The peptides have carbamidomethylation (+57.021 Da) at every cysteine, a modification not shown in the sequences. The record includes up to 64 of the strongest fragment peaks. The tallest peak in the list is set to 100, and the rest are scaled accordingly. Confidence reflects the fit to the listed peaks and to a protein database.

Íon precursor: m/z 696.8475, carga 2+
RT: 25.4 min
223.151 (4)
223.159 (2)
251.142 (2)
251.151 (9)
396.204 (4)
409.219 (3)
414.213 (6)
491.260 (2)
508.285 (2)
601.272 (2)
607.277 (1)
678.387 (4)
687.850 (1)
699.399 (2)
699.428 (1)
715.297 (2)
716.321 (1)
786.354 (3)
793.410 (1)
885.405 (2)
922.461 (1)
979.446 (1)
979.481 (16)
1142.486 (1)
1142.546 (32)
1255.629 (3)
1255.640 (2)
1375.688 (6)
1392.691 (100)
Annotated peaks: y3 (409.219), y4 (508.285), y6 (678.387), y7 (793.410), y8 (922.461), y9 (979.481), y10 (1142.546), y11 (1255.629), b2 (251.151), b3 (414.213), b6 (715.297), b8 (885.405), y4-NH3 (491.260), b3-H2O (396.204), a2 (223.159), prec-H2O^2 (687.850), prec (1392.691)
Sequence: HLYGEDAVVYAR (0.50) / HIYGEDAVVYAR (0.50)
These differ only by I and L, which have the same mass.
Precursor neutral mass: 1391.680 Da

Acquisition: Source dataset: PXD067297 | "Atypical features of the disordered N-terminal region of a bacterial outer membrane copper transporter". The sample was taken from Caulobacter vibrioides NA1000. Experimental condition: strain: NA1000; medium: PYE. Proteins were cut into peptides with trypsin. Data acquired on timsTOF Pro.